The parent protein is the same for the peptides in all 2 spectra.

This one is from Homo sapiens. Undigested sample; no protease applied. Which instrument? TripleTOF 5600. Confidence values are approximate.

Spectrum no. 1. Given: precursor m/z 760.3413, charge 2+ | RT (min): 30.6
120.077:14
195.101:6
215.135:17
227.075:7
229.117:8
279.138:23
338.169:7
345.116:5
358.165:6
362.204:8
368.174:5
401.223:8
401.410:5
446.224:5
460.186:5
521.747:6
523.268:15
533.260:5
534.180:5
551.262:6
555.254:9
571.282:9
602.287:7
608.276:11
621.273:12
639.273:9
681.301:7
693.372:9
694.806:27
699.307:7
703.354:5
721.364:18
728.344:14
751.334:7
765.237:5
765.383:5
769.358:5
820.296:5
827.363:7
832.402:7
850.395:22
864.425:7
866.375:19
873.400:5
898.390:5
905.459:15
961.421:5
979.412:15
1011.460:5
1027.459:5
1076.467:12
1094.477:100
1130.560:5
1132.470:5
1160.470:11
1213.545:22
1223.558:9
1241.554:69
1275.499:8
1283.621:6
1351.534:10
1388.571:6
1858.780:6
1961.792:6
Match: DLGQHGLEEDFM(ox)L [99%]
Identified fragments:
120.077:14 "none"
195.101:6 "none"
215.135:17 "none"
227.075:7 "none"
229.117:8 "b2+"
279.138:23 "y2+"
338.169:7 "none"
345.116:5 "none"
358.165:6 "none"
362.204:8 "none"
368.174:5 "none"
401.223:8 "none"
401.410:5 "none"
446.224:5 "none"
460.186:5 "none"
521.747:6 "none"
523.268:15 "none"
533.260:5 "none"
534.180:5 "none"
551.262:6 "b5+"
555.254:9 "none"
571.282:9 "none"
602.287:7 "none"
608.276:11 "b6+"
621.273:12 "b11++"
639.273:9 "none"
681.301:7 "none"
693.372:9 "a7+"
694.806:27 "b12++"
699.307:7 "none"
703.354:5 "b7-H2O+"
721.364:18 "b7+"
728.344:14 "p-CH4SO++"
751.334:7 "p-H2O++"
765.237:5 "none"
765.383:5 "none"
769.358:5 "none"
820.296:5 "none"
827.363:7 "none"
832.402:7 "b8-H2O+"
850.395:22 "b8+"
864.425:7 "none"
866.375:19 "none"
873.400:5 "none"
898.390:5 "none"
905.459:15 "none"
961.421:5 "b9-H2O+"
979.412:15 "none"
1011.460:5 "none"
1027.459:5 "none"
1076.467:12 "b10-H2O+"
1094.477:100 "b10+"
1130.560:5 "none"
1132.470:5 "none"
1160.470:11 "none"
1213.545:22 "a11+"
1223.558:9 "none"
1241.554:69 "b11+"
1275.499:8 "none"
1283.621:6 "none"
1351.534:10 "none"
1388.571:6 "b12+"
1858.780:6 "none"
1961.792:6 "none"

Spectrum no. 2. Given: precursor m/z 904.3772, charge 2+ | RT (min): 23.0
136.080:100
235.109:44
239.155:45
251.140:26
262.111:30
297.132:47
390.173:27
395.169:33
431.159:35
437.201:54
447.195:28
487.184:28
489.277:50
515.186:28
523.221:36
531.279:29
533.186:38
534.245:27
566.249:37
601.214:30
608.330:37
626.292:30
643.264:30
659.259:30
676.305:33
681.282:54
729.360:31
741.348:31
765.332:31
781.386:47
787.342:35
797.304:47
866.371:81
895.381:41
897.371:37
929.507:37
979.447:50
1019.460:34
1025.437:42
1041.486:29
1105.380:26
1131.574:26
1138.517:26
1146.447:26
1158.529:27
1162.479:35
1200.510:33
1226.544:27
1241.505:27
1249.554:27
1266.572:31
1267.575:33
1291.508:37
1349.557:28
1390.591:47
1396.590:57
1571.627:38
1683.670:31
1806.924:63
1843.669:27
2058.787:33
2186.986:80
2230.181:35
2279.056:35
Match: SDSQDLGQHGLEEDFM [99%]
Identified fragments:
136.080:100 "none"
235.109:44 "none"
239.155:45 "none"
251.140:26 "none"
262.111:30 "none"
297.132:47 "y2+"
390.173:27 "none"
395.169:33 "none"
431.159:35 "none"
437.201:54 "none"
447.195:28 "none"
487.184:28 "none"
489.277:50 "none"
515.186:28 "none"
523.221:36 "none"
531.279:29 "none"
533.186:38 "b5+"
534.245:27 "none"
566.249:37 "none"
601.214:30 "none"
608.330:37 "none"
626.292:30 "none"
643.264:30 "none"
659.259:30 "none"
676.305:33 "none"
681.282:54 "none"
729.360:31 "none"
741.348:31 "none"
765.332:31 "none"
781.386:47 "none"
787.342:35 "none"
797.304:47 "none"
866.371:81 "none"
895.381:41 "p-H2O++"
897.371:37 "none"
929.507:37 "none"
979.447:50 "none"
1019.460:34 "none"
1025.437:42 "b10+"
1041.486:29 "none"
1105.380:26 "none"
1131.574:26 "none"
1138.517:26 "b11+"
1146.447:26 "none"
1158.529:27 "none"
1162.479:35 "y10+"
1200.510:33 "none"
1226.544:27 "none"
1241.505:27 "none"
1249.554:27 "b12-H2O+"
1266.572:31 "none"
1267.575:33 "b12+"
1291.508:37 "none"
1349.557:28 "none"
1390.591:47 "y12+"
1396.590:57 "b13+"
1571.627:38 "none"
1683.670:31 "none"
1806.924:63 "none"
1843.669:27 "none"
2058.787:33 "none"
2186.986:80 "none"
2230.181:35 "none"
2279.056:35 "none"

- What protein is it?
  Serglycin (SRGN, P10124).

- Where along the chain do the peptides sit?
  SDSQDLGQHGLEEDFM (142-157), DLGQHGLEEDFML (146-158).

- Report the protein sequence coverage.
  17 of 158 amino acid residues (11%).